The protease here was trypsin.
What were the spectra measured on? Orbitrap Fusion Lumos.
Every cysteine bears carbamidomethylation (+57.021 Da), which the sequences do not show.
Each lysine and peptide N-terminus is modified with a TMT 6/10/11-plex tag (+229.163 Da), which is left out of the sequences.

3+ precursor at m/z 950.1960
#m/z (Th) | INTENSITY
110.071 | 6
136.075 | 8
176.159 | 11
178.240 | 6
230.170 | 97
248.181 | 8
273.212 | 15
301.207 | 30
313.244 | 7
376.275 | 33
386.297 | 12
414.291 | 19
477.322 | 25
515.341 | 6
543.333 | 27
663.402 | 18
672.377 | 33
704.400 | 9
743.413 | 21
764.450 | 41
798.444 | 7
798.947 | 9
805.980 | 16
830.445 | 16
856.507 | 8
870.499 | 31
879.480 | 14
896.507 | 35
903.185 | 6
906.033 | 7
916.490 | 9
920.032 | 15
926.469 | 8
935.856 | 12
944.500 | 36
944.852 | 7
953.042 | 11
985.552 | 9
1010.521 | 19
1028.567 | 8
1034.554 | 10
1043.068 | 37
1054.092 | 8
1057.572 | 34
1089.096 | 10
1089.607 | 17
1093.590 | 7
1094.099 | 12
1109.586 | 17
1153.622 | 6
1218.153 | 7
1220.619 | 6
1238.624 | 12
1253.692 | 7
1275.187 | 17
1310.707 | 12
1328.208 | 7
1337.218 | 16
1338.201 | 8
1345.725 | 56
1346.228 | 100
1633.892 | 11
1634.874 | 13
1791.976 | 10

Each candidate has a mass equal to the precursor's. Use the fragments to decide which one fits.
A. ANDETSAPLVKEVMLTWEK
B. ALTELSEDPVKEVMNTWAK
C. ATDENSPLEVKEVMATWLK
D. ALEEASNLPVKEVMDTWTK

Select D (ALEEASNLPVKEVMDTWTK). The b and y ion matches total 2 for A, 5 for B, 2 for C and 28 for D.

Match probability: 0.99
Matched peaks: 376.275 y1; 477.322 y2; 663.402 y3; 764.450 y4; 879.480 y5; 1010.521 y6; 1109.586 y7; 1238.624 y8; 798.444 y9++; 896.507 y11++; 953.042 y12++; 1089.096 y15++; 1153.622 y16++; 1218.153 y17++; 301.207 b1; 414.291 b2; 543.333 b3; 672.377 b4; 743.413 b5; 830.445 b6; 1057.572 b8; 1253.692 b10; 805.980 b11++; 870.499 b12++; 920.032 b13++; 985.552 b14++; 1043.068 b15++; 1093.590 b16++; 1220.619 y8-H2O; 926.469 b7-H2O; 1034.554 b15-NH3++; 273.212 a1; 386.297 a2; 515.341 a3; 230.170 tag ion; 798.947 y9++ iso1; 1089.607 y15++ iso1; 1094.099 b16++ iso1